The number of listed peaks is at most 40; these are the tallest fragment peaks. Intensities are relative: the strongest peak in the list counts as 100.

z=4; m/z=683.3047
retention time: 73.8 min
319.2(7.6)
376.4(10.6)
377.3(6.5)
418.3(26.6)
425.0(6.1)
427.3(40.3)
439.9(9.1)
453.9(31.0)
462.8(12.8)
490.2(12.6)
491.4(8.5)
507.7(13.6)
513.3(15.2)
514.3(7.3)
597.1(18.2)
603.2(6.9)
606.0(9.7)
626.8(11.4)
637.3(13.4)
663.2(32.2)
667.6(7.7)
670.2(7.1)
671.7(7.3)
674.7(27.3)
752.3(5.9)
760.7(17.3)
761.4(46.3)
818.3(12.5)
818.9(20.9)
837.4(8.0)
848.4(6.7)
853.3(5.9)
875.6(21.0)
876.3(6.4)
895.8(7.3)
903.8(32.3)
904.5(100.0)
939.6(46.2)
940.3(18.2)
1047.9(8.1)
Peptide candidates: {"(tmt)-M(ox)IM(ox)DTAGNDPYC(cam)FVEFHEHR": "very high"}
Elemental formula: C115[13C]4H173N30[15N]O37S3 | Theoretical neutral mass: 2729.1875 Da | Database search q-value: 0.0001 | Protein match: Cytotoxic granule associated RNA binding protein TIA1 (TIA1, P31483)
Assignments: 427.3 -> b5++, 462.8 -> b6++, 490.2 -> b2, 507.7 -> y11+++, 603.2 -> y14+++, 606.0 -> b9++, 626.8 -> y15+++, 637.3 -> b3, 752.3 -> b4, 760.7 -> y11++, 818.3 -> y12++, 837.4 -> y6-NH3, 853.3 -> b5, 875.6 -> y13++, 903.8 -> y14++, 939.6 -> y15++, 1047.9 -> y17++

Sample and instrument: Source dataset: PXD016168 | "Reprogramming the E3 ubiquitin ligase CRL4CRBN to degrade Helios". Biological source: Homo sapiens. Sample conditions: run type: fraction series; strain: Jurkat; material: cells; health: T-cell acute lymphoblastic leukemia cell line; time: 4 hours; tmt channels: vehicle (DMSO) x3, ALV1 1 µM, ALV2 1 µM; fraction: 6. Proteolysis was carried out with trypsin. These are CID spectra acquired on Orbitrap Fusion Lumos. MS2 resolution: low (0.5 m/z tolerance).